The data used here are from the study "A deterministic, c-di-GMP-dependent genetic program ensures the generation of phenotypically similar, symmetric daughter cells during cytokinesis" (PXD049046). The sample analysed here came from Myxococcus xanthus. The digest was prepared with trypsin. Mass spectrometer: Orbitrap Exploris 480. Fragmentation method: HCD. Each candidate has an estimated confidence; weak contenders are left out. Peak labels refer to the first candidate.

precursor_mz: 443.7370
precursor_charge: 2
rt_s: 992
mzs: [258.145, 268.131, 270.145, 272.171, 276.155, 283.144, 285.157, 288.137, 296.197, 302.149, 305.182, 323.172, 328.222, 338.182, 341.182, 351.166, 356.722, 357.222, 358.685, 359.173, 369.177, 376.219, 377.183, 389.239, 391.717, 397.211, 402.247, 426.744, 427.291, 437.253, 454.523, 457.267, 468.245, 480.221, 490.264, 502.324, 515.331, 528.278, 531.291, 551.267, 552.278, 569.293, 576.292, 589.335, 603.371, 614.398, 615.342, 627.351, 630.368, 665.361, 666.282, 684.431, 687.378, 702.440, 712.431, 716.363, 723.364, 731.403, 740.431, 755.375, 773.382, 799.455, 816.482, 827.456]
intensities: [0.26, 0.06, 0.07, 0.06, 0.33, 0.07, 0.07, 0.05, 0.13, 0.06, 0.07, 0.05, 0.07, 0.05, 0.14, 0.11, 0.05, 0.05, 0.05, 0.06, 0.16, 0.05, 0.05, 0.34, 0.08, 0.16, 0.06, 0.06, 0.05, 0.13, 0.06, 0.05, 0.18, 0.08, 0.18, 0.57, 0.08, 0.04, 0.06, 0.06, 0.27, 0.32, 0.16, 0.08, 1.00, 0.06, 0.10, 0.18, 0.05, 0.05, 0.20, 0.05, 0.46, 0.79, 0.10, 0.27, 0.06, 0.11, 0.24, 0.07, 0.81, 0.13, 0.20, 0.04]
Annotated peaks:
* 397.211 = y(3)
* 468.245 = y(4)
* 569.293 = y(5)
* 716.363 = y(6)
* 358.685 = y(6)++
* 773.382 = y(7)
* 490.264 = b(5)
* 755.375 = y(7)-H2O
* 377.183 = int. GFTA
Likeliest peptide: LGFTAYSK (prob. 0.99)
Precursor error: -0.2 ppm
Matched intensity: 21%
Bond coverage: 5 of 7
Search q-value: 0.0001
Order not shown by the fragments: Y6-K8
Another precursor seems to contribute: ANVTLLEK (2+), giving y(2) 276.155, b(3) 285.157, y(3) 389.239, y(4) 502.324, y(5) 603.371, y(6) 702.440, y(7) 816.482